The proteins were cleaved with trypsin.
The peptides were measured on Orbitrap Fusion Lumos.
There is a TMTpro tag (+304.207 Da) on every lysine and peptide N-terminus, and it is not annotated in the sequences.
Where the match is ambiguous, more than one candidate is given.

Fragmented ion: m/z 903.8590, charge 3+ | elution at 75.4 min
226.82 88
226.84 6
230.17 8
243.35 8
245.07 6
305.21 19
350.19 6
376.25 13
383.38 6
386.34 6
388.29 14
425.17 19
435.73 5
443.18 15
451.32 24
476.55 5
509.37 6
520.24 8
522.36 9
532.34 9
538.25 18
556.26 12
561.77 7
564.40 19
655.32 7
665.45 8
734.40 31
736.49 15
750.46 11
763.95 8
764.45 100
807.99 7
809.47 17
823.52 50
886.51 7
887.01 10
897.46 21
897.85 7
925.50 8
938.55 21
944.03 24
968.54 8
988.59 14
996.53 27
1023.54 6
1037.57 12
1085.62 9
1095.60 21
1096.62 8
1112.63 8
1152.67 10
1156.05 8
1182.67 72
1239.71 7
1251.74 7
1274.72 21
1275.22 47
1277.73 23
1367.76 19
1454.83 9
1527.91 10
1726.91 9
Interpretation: AGVSDYVVKPFN[+0.9840]SATLK (very high)
Modified residues: deamidation on N12
Monoisotopic mass: 2708.5571 Da
Precursor mass error: -0.7 ppm
Matched intensity: 52%
Backbone bonds with an ion: 14 of 16
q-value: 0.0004
Protein match: Chemotaxis protein CheY (cheY, Q6MM23)
Order not shown by the fragments: G2-V3, S4-D5
Peaks accounted for:
- 451.32: y(1) +K
- 564.40: y(2) +L
- 665.45: y(3) +T
- 736.49: y(4) +A
- 823.52: y(5) +S
- 938.55: y(6) +N[+0.9840]
- 1085.62: y(7) +F
- 1182.67: y(8) +P
- 807.99: y(9)++ +K
- 988.59: y(12)++ +YVV
- 376.25: b(1) +A
- 532.34: b(3) +GV
- 734.40: b(5) +SD
- 897.46: b(6) +Y
- 996.53: b(7) +V
- 1095.60: b(8) +V
- 1527.91: b(9) +K
- 764.45: b(9)++
- 886.51: b(11)++ +PF
- 944.03: b(12)++ +N[+0.9840]
- 968.54: a(7)
- 897.85: prec-H2O+++
- 305.21: tag ion
- 887.01: b(11)++ isotope